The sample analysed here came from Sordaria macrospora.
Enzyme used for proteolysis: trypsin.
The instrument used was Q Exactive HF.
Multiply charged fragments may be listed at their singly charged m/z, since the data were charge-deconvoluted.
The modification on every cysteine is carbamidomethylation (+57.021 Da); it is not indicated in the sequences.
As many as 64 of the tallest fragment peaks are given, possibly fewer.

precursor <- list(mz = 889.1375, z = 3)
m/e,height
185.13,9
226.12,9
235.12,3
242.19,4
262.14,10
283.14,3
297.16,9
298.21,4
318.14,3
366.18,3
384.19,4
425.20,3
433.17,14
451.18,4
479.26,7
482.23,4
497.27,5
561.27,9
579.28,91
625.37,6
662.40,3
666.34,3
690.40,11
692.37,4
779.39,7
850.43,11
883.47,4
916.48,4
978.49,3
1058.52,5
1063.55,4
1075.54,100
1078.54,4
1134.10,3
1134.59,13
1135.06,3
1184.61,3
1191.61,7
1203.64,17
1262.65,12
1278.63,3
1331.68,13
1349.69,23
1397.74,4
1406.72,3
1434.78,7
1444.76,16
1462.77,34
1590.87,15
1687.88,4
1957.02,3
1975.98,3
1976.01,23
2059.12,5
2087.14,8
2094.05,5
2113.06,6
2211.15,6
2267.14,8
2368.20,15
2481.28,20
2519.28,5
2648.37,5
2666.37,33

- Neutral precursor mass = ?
  2664.391 Da [(m/z − 1.00728) × 3].

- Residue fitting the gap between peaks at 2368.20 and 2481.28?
  A residue mass of 113.08, that of leucine or isoleucine (L/I), matches the observed gap of 113.08.

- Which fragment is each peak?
  1075.54 (y10), 579.28 (y5), 1462.77 (b15), 1976.01 (y19), 1349.69 (b14), 2481.28 (y24), 1203.64 (y11), 1444.76 (b15-18), 1590.87 (b16), 2368.20 (y23), 433.17 (internal PGYD), 1134.59 (b11), 1331.68 (b14-18), 1262.65 (b13), 850.43 (y8), 690.40 (b7), 262.14 (y2), 297.16 (internal PQA), 561.27 (y5-18), 185.13 (b2), 226.12 (internal PQ), 2087.14 (b21), 2267.14 (y22), 779.39 (y7), 1434.78 (a15), 1191.61 (b12), 2113.06 (y20), 1058.52 (y10-17), 2519.28 (b25), 497.27 (internal PQASI), 2059.12 (a21), 384.19 (internal PQAS), 1063.55 (b10), 482.23 (y4), 692.37 (y6), 298.21 (b3), 883.47 (precursor-17^3+), 916.48 (b9), 242.19 (internal LK), 1957.02 (b20-17), 1184.61 (y23^2+), 425.20 (y3), 978.49 (y9), 666.34 (b14-18^2+), 662.40 (a7), 318.14 (internal PGY)

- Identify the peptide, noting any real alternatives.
  * AILTGPHPEFAGASLKPQASIPGYDK (confidence 99%)